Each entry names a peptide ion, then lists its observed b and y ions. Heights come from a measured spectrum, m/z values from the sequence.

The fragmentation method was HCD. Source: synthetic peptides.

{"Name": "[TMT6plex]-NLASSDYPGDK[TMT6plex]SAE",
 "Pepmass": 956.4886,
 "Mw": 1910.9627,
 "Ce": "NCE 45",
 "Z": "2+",
 "mz": [344.21,457.30,528.33,615.37,663.39,702.40,778.41,817.43,835.44,932.49,980.49,1095.55],
 "intensity": [100.0,40.0,26.0,10.0,16.0,4.0,2.0,33.0,2.0,10.0,2.0,2.0],
 "annotation": ["b1","b2","b3","b4","y4","b5","y5","b6","y6","y7","b7","y8"]}

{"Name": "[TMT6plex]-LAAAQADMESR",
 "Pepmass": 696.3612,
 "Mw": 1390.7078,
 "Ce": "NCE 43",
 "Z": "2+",
 "mz": [175.12,262.15,343.25,391.19,414.29,485.33,522.23,556.37,637.26,684.42,708.30,755.46,836.36,870.49,907.39,978.43,1049.47],
 "intensity": [65.0,100.0,72.0,7.0,64.0,69.0,100.0,47.0,7.0,29.0,7.0,7.0,3.0,43.0,9.0,12.0,18.0],
 "annotation": ["y1","y2","b1","y3","b2","b3","y4","b4","y5","b5","y6","b6","y7","b7","y8","y9","y10"]}

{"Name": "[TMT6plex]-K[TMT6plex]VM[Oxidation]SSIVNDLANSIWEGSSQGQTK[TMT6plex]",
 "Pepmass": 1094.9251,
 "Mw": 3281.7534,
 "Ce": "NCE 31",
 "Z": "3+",
 "mz": [376.28,477.32,504.30,560.84,587.43,605.38,610.38,662.40,667.40,668.84,724.91,781.45,790.46,816.97,873.99,877.49,917.51,964.53,974.05,1021.55,1067.09,1120.68,1131.61,1150.59,1219.75,1336.67,1339.70,1449.75,1536.79,1650.83],
 "intensity": [28.6,28.6,4.8,9.5,4.8,9.5,19.0,52.4,9.5,14.3,71.4,33.3,23.8,38.1,33.3,42.8,38.1,28.6,19.0,100.0,9.5,9.5,14.3,52.4,14.3,76.2,9.5,14.3,4.8,4.8],
 "annotation": ["y1","y2","b5^2+","b6^2+","b1","y3","b7^2+","y4","b8^2+","y10^2+","b9^2+","b10^2+","y5","b11^2+","b12^2+","y6","b13^2+","y7","b14^2+","y8","b15^2+","b6","b16^2+","y9","b7","y10","b21^2+","y11","y12","y13"]}

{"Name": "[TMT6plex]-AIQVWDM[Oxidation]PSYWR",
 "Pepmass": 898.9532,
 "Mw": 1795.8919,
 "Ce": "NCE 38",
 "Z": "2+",
 "mz": [175.12,301.21,361.20,414.29,524.26,542.35,611.29,641.42,708.35,827.50,855.38,942.52,1089.56,1156.49],
 "intensity": [38.5,100.0,9.0,61.5,9.0,91.0,3.8,53.9,25.6,12.8,10.3,60.3,3.8,1.3],
 "annotation": ["y1","b1","y2","b2","y3","b3","y4","b4","y5","b5","y6","b6","b7","y8"]}

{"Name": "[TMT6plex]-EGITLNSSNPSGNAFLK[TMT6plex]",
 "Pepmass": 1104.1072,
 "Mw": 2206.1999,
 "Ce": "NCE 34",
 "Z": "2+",
 "mz": [359.21,376.28,416.23,489.36,529.32,531.81,630.37,636.43,707.47,743.45,789.43,821.51,857.49,878.53,944.53,965.56,1031.56,1062.61,1145.60,1176.66,1242.65,1263.69,1329.68,1350.72,1386.71,1464.76,1500.75,1571.79,1577.85,1678.90,1718.85,1831.94,1849.00],
 "intensity": [39.0,92.0,32.0,48.0,64.0,1.0,57.0,39.0,25.0,38.0,1.0,11.0,39.0,27.0,22.0,10.0,19.0,100.0,63.0,19.0,2.0,15.0,5.0,17.0,4.0,19.0,7.0,7.0,7.0,9.0,5.0,5.0,3.0],
 "annotation": ["b1","y1","b2","y2","b3","y8^2+","b4","y3","y4","b5","y13^2+","y5","b6","y6","b7","y7","b8","y8","b9","y9","b10","y10","b11","y11","b12","y12","b13","b14","y13","y14","b15","b16","y16"]}

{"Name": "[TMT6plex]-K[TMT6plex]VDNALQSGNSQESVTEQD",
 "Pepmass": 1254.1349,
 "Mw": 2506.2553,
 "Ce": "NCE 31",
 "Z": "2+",
 "mz": [262.10,492.19,587.43,686.50,743.42,786.94,801.52,850.97,915.49,959.01,986.60,1008.54,1059.07,1099.69,1123.59,1187.62,1227.75],
 "intensity": [35.0,16.0,31.0,23.0,22.0,23.0,100.0,41.0,70.0,75.0,35.0,38.0,37.0,44.0,24.0,23.0,55.0],
 "annotation": ["y2","y4","b1","b2","b10^2+","b11^2+","b3","b12^2+","b13^2+","b14^2+","b5","b15^2+","b16^2+","b6","b17^2+","b18^2+","b7"]}

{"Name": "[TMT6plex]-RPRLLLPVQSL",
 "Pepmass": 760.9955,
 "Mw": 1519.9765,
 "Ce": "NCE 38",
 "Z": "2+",
 "mz": [132.10,219.13,347.19,386.27,433.30,489.84,538.37,543.31,587.90,639.43,651.93,656.40,695.45,865.59,978.68,1135.72,1174.80],
 "intensity": [50.0,42.8,26.2,88.1,38.1,59.5,69.0,50.0,81.0,7.1,100.0,7.1,28.6,16.7,19.0,95.2,14.3],
 "annotation": ["y1","y2","y3","b1","b5^2+","b6^2+","b7^2+","y5","b8^2+","b3","b9^2+","y6","b10^2+","b5","b6","y10","b8"]}

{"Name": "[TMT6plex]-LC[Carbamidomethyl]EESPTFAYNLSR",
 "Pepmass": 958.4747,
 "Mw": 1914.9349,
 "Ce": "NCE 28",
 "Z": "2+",
 "mz": [175.12,262.15,343.25,375.24,489.28,503.28,632.33,652.34,723.38,761.37,787.35,848.40,870.45,971.49,1046.50,1068.55,1155.58,1193.57,1264.61,1284.62,1427.67,1541.71,1573.70,1741.83],
 "intensity": [40.0,12.0,100.0,10.0,17.0,35.0,56.0,17.0,16.0,85.0,5.0,71.0,11.0,6.0,19.0,65.0,66.0,21.0,30.0,34.0,11.0,9.0,48.0,11.0],
 "annotation": ["y1","y2","b1","y3","y4","b2","b3","y5","y6","b4","y13^2+","b5","y7","y8","b7","y9","y10","b8","b9","y11","b10","b11","y13","b13"]}